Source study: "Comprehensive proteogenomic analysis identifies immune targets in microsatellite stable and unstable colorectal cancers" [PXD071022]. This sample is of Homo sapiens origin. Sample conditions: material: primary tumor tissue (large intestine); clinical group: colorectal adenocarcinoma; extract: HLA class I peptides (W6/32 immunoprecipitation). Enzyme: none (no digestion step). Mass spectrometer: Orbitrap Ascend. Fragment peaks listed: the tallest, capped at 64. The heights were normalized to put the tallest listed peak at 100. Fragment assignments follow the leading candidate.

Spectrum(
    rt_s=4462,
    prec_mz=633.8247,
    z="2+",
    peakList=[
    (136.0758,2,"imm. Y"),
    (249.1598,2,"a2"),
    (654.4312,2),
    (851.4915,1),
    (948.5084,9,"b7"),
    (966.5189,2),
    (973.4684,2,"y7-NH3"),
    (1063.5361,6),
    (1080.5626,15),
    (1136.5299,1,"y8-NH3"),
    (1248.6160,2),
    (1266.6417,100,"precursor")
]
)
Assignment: LYMRIRDNW (60%)
Neutral mass: 1265.635 Da